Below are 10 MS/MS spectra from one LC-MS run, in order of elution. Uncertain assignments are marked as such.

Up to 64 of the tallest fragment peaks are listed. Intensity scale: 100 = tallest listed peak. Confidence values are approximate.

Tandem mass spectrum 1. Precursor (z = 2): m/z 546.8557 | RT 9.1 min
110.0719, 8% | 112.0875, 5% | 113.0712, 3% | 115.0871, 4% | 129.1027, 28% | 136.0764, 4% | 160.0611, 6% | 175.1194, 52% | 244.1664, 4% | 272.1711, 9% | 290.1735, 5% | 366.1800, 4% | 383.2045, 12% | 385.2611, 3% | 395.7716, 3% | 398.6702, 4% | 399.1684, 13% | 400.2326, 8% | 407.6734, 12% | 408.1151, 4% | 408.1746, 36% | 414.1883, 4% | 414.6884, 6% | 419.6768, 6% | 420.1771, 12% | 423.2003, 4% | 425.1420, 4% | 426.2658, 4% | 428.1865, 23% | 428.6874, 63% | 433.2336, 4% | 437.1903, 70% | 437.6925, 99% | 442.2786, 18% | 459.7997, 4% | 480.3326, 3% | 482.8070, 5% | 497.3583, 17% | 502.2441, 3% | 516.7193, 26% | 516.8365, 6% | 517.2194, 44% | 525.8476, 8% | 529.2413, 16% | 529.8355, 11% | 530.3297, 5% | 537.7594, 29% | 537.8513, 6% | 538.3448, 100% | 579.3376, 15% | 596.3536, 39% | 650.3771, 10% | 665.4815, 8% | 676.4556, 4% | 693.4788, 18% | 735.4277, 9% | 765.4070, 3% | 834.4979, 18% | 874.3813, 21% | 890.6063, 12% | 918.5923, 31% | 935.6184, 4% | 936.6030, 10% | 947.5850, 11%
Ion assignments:
y_1 175.12
y_3 400.23
y_5 596.35
y_7 2+ 426.27
y_8 2+ 482.81
b_4 497.36
b_6 693.48
b_7 2+ 395.77
b_8 918.59
b_8 2+ 459.80
y_3-NH3 383.20
y_6-NH3 735.43
y_7-NH3 834.50
y_8-NH3 947.59
b_4-NH3 480.33
b_6-NH3 676.46
a_6 665.48
precursor-H2O 2+ 537.85
precursor-NH3 2+ 538.34
immonium R-NH3 112.09
Leading candidate: KLVRPVPQR (prob. 0.99)
Cleavages seen: 6 of 8
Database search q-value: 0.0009

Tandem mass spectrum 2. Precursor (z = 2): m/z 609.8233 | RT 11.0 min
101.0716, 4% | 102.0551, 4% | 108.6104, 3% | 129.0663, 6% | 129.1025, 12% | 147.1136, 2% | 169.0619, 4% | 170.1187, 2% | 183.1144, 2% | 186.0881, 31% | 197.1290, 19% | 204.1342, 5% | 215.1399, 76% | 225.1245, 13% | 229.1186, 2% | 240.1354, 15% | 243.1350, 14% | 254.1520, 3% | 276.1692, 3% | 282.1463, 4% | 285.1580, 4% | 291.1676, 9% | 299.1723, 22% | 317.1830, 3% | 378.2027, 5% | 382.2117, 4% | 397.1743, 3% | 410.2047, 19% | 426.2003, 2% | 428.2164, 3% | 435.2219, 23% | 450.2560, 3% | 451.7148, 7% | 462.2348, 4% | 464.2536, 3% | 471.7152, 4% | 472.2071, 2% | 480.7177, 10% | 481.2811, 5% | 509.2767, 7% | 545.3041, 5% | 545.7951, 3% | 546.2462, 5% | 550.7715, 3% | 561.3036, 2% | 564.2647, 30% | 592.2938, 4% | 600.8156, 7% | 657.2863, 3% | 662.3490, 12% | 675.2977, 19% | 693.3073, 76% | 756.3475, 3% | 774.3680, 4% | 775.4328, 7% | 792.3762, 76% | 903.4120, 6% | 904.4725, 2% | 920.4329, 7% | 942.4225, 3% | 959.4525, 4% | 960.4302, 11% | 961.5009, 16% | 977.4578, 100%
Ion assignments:
y_2 276.17
y_4 462.23
y_5 561.30
y_6 662.35
y_7 775.43
y_8 904.47
y_9 961.50
y_10 2+ 545.30
b_2-H2O 240.14
b_4-H2O 426.20
a_1 102.06
precursor-H2O 2+ 600.82
Leading candidate: EKGEITVGETR (prob. 0.90)
Cleavages seen: 8 of 10
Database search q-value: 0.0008
Probably co-isolated: EIGQVEEGSSGK/2 at m/z 610.30, with y_1 147.11, y_2 204.13, b_2 243.14, y_3 291.17, y_4 378.20, b_4 428.22, y_5 435.22, y_6 564.26, y_7 693.31, y_8 792.38, y_9 920.43, y_10 977.46

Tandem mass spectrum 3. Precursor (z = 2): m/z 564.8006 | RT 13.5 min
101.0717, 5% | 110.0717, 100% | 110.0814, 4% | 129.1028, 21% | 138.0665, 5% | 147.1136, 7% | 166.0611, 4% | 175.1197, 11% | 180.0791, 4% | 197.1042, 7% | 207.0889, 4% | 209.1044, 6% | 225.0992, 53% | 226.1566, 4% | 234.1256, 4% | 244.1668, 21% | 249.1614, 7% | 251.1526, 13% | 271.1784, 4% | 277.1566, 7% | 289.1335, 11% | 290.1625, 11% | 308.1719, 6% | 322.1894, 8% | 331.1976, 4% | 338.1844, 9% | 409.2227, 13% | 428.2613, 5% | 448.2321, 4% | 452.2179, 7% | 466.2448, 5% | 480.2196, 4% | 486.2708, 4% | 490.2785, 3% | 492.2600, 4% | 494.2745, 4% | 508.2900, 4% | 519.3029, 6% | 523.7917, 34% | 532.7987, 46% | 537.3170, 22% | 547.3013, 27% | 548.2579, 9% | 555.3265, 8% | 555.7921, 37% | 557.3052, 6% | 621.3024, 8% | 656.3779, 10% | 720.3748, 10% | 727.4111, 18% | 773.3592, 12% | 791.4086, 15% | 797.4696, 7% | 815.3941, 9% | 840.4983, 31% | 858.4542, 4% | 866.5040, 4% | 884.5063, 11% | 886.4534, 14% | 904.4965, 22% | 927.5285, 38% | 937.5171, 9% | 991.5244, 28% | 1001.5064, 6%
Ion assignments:
y_1 175.12
y_4 492.26
y_5 621.30
y_6 720.37
y_7 791.41
y_8 904.50
y_9 991.52
b_2 225.10
b_3 338.18
b_4 409.22
b_5 508.29
y_4-CH4SO 428.26
y_5-CH4SO 557.31
y_6-CH4SO 656.38
y_7-CH4SO 727.41
y_8-CH4SO 840.50
y_9-CH4SO 927.53
b_2-H2O 207.09
b_5-H2O 490.28
a_2 197.10
precursor-CH4SO 2+ 532.80
precursor-H2O 2+ 555.79
immonium H 110.07
Leading candidate: HSLAVEAVM(ox)R (prob. 0.99)
Cleavages seen: 7 of 9
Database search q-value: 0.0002

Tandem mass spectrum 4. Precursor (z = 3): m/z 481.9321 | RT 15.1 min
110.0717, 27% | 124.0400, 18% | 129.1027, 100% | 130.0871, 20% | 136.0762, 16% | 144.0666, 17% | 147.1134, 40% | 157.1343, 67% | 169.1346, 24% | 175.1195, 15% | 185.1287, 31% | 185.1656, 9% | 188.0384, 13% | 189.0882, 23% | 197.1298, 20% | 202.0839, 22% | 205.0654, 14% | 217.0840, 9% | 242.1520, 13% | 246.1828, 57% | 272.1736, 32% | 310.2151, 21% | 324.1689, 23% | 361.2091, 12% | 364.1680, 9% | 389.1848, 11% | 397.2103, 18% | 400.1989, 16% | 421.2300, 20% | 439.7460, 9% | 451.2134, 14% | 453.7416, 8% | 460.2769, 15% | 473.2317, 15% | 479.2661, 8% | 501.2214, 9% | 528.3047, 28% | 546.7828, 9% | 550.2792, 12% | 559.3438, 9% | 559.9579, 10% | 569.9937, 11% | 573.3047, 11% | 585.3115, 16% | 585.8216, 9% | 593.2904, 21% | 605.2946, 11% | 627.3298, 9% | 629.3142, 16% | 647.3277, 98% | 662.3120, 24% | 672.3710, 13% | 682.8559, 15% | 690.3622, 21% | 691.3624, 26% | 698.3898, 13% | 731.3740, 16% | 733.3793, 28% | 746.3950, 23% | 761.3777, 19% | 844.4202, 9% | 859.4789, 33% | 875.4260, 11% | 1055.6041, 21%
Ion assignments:
y_1 147.11
y_3 421.23
y_4 550.28
y_5 647.33
y_5 2+ 324.17
y_6 746.40
y_7 859.48
y_9 1055.60
y_9 2+ 528.30
b_2 185.13
b_3 242.15
b_4 389.18
b_6 585.31
b_7 698.39
y_1-H2O 129.10
y_1-NH3 130.09
y_5-H2O 629.31
a_2 157.13
internal PVL 310.22
internal PEHH 501.22
immonium H 110.07
Leading candidate: ALGM(ox)PVLVPEHHK (prob. 0.99)
Cleavages seen: 9 of 12
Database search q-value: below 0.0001
Probably co-isolated: DTSLRVPHGESGKVVDVK/4 at m/z 481.51, with b_2 217.08, y_2 246.18, y_3 361.21, y_4 460.28, y_5 559.34, b_5 573.30, b_6 672.37

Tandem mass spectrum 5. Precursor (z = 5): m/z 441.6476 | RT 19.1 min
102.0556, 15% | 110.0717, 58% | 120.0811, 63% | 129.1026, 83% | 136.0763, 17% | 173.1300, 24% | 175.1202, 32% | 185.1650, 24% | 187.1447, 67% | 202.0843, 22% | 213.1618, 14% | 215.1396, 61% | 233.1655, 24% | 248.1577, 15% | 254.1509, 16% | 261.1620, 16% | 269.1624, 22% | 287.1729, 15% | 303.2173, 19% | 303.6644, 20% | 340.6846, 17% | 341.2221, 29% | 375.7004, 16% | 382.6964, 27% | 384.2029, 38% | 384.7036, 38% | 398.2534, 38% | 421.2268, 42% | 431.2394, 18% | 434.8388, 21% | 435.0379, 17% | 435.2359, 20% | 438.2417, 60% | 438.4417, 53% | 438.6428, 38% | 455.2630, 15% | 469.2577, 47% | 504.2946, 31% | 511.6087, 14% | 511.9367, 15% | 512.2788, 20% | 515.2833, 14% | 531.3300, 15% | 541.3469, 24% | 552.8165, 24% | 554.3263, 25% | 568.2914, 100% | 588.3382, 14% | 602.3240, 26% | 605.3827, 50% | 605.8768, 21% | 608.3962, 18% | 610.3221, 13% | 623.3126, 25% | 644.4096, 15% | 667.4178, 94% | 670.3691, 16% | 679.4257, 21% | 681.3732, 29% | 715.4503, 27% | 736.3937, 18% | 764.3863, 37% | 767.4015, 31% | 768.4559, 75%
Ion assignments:
y_1 175.12
y_3 469.26
y_4 2+ 303.66
y_6 764.39
y_6 2+ 382.70
y_13 3+ 511.61
y_16 3+ 602.32
b_3 287.17
b_3-H2O 269.16
b_9-NH3 2+ 421.23
precursor-NH3 5+ 438.24
immonium E 102.06
immonium H 110.07
immonium F 120.08
precursor-NH3 5+ M+1 438.44
precursor-NH3 5+ M+2 438.64
Leading candidate: KGTISGKGELNNKISAHFFR (prob. 0.90)
Cleavages seen: 7 of 19
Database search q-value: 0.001

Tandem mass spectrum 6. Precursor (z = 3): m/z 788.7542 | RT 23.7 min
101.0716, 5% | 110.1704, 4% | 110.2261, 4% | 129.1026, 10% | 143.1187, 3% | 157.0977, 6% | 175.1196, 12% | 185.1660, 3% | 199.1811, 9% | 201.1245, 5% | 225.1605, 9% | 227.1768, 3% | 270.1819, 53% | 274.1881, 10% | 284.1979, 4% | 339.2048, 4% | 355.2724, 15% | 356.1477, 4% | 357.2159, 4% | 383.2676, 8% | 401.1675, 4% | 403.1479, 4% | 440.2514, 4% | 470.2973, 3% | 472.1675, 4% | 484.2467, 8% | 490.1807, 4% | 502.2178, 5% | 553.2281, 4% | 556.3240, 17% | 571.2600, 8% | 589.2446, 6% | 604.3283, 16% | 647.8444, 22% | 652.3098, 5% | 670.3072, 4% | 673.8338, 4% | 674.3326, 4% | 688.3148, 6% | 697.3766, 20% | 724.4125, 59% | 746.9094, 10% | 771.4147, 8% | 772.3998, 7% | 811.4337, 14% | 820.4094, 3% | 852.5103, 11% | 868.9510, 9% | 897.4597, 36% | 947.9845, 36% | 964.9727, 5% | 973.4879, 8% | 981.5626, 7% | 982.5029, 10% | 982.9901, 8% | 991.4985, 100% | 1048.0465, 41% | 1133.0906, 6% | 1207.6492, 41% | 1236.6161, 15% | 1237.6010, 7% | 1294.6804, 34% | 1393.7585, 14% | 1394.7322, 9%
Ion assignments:
y_1 175.12
y_2 274.19
y_5 556.32
y_7 724.41
y_8 852.51
y_11 1207.65
y_11 2+ 604.33
y_12 1294.68
y_12 2+ 647.84
y_13 1393.76
y_13 2+ 697.38
y_14 2+ 746.91
y_15 2+ 811.43
y_16 2+ 868.95
y_17 2+ 897.46
y_18 2+ 947.98
y_19 2+ 991.50
y_20 2+ 1048.05
y_22 2+ 1133.09
b_2 157.10
b_3 270.18
b_4 383.27
b_5 470.30
y_19-H2O 2+ 982.50
y_19-NH3 2+ 982.99
b_20-NH3 2+ 973.49
a_2 129.10
a_4 355.27
internal II-CO 199.18
internal IS 201.12
internal II 227.18
internal GII 284.20
internal PEE 356.15
internal GDEV 401.17
internal TGDE 403.15
immonium Q 101.07
Leading candidate: VGIISTGDEVVSPEEKPAPGQVR (prob. 0.99)
Cleavages seen: 17 of 22
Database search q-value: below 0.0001

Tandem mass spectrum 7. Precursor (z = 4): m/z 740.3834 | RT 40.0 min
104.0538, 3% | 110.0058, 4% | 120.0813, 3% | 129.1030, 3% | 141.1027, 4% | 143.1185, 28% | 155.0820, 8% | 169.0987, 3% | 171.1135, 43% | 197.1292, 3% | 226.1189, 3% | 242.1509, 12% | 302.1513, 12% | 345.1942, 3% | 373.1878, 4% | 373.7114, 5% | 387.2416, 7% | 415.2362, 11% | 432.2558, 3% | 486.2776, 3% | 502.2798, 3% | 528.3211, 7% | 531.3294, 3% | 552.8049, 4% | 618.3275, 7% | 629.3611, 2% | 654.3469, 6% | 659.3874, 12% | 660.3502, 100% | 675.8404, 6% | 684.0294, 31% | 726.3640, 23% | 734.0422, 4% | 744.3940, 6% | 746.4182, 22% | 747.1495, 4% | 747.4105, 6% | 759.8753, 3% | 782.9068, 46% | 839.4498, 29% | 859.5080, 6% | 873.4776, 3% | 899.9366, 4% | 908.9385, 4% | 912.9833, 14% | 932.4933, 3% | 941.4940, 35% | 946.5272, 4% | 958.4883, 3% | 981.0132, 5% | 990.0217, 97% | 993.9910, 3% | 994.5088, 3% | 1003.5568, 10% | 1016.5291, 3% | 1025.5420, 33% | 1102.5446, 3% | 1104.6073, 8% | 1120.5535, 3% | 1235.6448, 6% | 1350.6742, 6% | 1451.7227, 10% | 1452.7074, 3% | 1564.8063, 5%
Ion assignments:
y_8 873.48
b_12 2+ 759.88
b_15 2+ 908.94
b_16 2+ 958.49
b_17 2+ 993.99
b_19 3+ 734.04
y_1-H2O 129.10
b_15-H2O 2+ 899.94
immonium M 104.05
immonium F 120.08
Leading candidate: MALYEIFHREDIPNSVAVNEAVELAK (prob. 0.60); alternatively something unlisted (prob. 0.40)

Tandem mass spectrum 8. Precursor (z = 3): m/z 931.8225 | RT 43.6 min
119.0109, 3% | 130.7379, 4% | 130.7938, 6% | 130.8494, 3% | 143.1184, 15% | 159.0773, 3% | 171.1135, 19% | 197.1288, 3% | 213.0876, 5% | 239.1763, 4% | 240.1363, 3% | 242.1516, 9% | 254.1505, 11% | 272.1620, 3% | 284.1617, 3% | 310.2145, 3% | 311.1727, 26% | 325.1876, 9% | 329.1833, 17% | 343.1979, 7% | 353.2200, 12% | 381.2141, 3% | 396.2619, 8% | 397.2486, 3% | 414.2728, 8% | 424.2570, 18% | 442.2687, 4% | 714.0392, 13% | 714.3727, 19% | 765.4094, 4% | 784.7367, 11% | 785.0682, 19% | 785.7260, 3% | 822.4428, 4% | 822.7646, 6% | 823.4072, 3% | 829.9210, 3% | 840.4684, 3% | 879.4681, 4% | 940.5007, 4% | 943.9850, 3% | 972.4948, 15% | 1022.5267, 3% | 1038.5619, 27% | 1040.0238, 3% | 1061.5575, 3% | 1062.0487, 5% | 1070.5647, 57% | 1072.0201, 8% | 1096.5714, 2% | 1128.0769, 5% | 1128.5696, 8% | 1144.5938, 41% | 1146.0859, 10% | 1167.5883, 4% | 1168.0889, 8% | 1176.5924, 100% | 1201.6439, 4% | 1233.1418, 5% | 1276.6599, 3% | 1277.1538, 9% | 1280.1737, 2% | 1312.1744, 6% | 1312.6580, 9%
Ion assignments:
y_8 840.47
y_13 2+ 765.41
y_14 2+ 829.92
y_15 2+ 879.47
y_16 2+ 943.99
y_17 2+ 972.49
y_19 2+ 1070.56
y_20 2+ 1128.08
y_21 2+ 1176.59
y_22 2+ 1233.14
y_23 2+ 1276.66
y_24 2+ 1312.17
b_2 171.11
b_3 242.15
b_4 329.18
b_5 442.27
b_22 2+ 1168.09
y_17-CH4SO 2+ 940.50
y_19-CH4SO 2+ 1038.56
y_19-H2O 2+ 1061.56
y_19-NH3 2+ 1062.05
y_21-CH4SO 2+ 1144.59
y_21-H2O 2+ 1167.59
y_24-CH4SO 2+ 1280.17
b_4-H2O 311.17
b_5-H2O 424.26
a_2 143.12
a_5 414.27
internal AS 159.08
internal PV 197.13
internal PD 213.09
internal PVG 254.15
internal ASL 272.16
y_20 2+ M+1 1128.57
y_23 2+ M+1 1277.15
Leading candidate: AVASLPDPVGEVESM(ox)WLRPNGLQVGR (prob. 0.99)
Cleavages seen: 13 of 25
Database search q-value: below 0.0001

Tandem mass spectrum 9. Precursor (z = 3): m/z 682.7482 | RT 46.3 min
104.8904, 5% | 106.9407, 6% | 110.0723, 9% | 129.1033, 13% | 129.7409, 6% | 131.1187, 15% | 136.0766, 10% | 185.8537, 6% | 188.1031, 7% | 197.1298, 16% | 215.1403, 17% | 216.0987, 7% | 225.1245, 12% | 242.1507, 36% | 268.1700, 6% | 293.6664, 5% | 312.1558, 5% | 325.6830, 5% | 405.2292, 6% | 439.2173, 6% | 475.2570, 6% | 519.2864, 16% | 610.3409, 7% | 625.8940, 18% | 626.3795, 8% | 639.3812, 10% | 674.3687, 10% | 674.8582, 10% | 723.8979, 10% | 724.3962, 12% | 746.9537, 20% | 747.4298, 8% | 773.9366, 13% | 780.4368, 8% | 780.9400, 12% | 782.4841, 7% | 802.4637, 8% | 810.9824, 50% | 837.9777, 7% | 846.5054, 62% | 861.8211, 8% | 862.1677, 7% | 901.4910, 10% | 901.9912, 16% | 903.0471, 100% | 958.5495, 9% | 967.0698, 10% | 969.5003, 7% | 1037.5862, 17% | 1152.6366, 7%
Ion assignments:
y_6 782.48
y_11 2+ 625.89
y_13 2+ 746.95
y_15 2+ 810.98
y_16 2+ 846.51
y_17 2+ 903.05
y_18 2+ 967.07
b_2 242.15
y_15-NH3 2+ 802.46
y_16-NH3 2+ 837.98
y_18-NH3 2+ 958.55
b_2-NH3 225.12
Leading candidate: LQLAGALEGVIAQQLLPRR (prob. 0.90)
Cleavages seen: 7 of 18
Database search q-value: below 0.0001

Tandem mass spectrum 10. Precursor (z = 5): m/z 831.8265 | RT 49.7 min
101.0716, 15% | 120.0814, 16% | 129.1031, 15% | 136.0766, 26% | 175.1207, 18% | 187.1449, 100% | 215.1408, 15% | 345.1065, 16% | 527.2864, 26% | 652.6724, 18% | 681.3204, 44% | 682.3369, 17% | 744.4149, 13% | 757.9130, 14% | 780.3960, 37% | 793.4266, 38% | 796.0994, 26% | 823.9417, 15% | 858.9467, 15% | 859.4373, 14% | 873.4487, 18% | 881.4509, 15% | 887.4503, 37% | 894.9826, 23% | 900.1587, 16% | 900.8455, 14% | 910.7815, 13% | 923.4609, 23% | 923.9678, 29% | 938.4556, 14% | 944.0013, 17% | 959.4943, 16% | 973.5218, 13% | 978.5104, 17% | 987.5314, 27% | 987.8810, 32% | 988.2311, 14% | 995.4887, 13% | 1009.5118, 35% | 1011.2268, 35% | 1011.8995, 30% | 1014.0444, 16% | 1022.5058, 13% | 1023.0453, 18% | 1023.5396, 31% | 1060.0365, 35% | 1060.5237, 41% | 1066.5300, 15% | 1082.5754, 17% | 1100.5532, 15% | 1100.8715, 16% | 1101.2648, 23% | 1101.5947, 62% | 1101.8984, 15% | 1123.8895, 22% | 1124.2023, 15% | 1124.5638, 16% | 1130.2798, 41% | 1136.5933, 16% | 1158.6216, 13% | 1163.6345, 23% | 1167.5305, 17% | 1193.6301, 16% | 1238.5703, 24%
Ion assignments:
y_1 175.12
y_5 681.32
y_6 780.40
y_7 881.45
y_8 995.49
y_10 1167.53
y_11 1238.57
b_15 2+ 757.91
b_16 2+ 793.43
b_17 2+ 858.95
b_18 2+ 887.45
b_19 2+ 944.00
b_20 2+ 987.53
b_21 2+ 1023.05
b_23 2+ 1136.59
b_20-H2O 2+ 978.51
b_21-H2O 2+ 1014.04
immonium Q 101.07
immonium Y 136.08
b_21 2+ M+1 1023.54
Leading candidate: VTLVDKAAMDRSGAVAMGLSAINLYIGQAAGDNTVEDYVR (prob. 0.90)
Cleavages seen: 15 of 39
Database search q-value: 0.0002

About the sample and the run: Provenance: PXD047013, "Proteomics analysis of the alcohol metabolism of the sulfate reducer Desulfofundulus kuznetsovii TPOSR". The sample was prepared from Desulfofundulus sp. TPOSR. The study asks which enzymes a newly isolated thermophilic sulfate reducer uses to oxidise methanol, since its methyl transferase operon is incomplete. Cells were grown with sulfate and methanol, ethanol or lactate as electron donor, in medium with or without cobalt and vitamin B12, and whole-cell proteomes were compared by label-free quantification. Protease for the digest: trypsin. Tandem mass spectra were obtained on Orbitrap Exploris 480 by means of HCD fragmentation.